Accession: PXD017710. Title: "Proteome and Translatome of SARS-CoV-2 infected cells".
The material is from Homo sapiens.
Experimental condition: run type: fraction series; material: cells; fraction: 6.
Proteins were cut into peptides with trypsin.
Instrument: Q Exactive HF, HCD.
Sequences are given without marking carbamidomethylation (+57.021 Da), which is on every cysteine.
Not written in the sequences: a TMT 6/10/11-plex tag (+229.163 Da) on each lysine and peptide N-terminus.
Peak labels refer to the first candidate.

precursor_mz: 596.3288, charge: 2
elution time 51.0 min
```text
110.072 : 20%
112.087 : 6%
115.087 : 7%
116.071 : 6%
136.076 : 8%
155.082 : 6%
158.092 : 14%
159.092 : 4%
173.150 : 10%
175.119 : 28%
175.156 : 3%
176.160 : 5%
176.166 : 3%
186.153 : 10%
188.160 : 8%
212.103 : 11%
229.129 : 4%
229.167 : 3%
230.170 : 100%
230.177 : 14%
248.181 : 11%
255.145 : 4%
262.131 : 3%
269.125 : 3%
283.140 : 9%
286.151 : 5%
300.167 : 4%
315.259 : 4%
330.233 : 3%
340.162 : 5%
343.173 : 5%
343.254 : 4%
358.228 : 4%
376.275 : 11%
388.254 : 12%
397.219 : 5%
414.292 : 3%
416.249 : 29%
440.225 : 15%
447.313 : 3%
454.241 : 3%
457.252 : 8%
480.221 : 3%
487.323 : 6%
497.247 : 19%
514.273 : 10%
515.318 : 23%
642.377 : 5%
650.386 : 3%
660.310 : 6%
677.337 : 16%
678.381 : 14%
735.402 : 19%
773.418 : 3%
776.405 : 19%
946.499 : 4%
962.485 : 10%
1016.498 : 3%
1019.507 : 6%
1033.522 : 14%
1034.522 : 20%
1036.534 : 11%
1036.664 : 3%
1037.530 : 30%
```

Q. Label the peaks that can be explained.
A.
mz,ion
112.087,Imm-R-NH3
136.076,Imm-Y
155.082,internal GP
158.092,y1-NH3+
159.092,Imm-W
175.119,y1+
212.103,internal GPG
229.129,y5++
230.170,whole tag
269.125,internal GPGG
283.140,internal PGGA
286.151,y3-NH3+
343.173,y4-NH3+
388.254,a1+
416.249,b1+
440.225,y5-NH3+
457.252,y5+
487.323,a2+
497.247,y6-NH3+
514.273,y6+
515.318,b2+
650.386,a3+
660.310,y7-NH3+
677.337,y7+
678.381,b3+
735.402,b4+
776.405,y8+
946.499,b7+

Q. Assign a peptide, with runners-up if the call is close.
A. WVYGPGGAR
Conf.: 0.99
Competing matches: none

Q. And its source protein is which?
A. Dynactin subunit 3 (DCTN3, O75935), residues 20 to 28.

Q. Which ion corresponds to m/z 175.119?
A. mz=175.119; ion=y1+; description=the last residue (R), charge 1+